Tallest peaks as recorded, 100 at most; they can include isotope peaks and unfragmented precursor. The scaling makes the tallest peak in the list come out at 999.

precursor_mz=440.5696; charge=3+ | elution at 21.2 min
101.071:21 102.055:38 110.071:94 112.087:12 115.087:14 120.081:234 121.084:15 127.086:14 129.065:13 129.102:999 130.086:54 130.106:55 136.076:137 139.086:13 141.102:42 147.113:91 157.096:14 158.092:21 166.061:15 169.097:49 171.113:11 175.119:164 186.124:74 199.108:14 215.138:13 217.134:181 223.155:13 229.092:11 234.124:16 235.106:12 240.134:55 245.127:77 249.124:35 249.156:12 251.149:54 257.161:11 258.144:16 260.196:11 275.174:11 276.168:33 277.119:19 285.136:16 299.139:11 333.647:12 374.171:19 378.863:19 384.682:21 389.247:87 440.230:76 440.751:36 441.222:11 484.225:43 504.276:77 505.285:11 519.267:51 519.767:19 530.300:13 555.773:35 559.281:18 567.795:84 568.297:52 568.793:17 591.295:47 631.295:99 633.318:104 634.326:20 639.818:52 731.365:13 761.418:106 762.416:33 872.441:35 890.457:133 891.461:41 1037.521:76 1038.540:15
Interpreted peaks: y_1 +R at 175.119; y_2 +T at 276.168; y_3 +I at 389.247; y_4 +D at 504.276; y_5 +E at 633.318; y_6 +K at 761.418; y_7 +E at 890.457; y_8 +F at 1037.521; y_8(2+) at 519.267; y_9(2+) +P at 567.795; y_9(3+) at 378.863; b_2 +GK at 186.124; b_5 +PFE at 559.281; y_1-NH3 at 158.092; y_7-H2O at 872.441; b_2-NH3 at 169.097; PFE internal at 374.171; imm(E) at 102.055; imm(R-NH3) at 112.087; imm(F) at 120.081; imm(F) M+1 at 121.084; y_8(2+) M+1 at 519.767; y_9(2+) M+1 at 568.297; y_9(2+) M+2 at 568.793; y_5 M+1 at 634.326; y_6 M+1 at 762.416; y_7 M+1 at 891.461
Potential peptides:
- GKPFEKEDITR 99%
PTMs: none
Molecular formula: C58H94N16O19
Theoretical neutral mass: 1318.6881 Da
Matched intensity: 38%
Cleavages seen: 9 of 10
Species: Dreissena polymorpha
Measured neutral mass: 1318.687 Da

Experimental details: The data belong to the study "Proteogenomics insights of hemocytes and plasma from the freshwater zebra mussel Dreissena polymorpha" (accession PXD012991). The sample originates from Dreissena polymorpha. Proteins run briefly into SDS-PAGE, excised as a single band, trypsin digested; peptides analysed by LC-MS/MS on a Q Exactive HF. Cleavage enzyme: trypsin.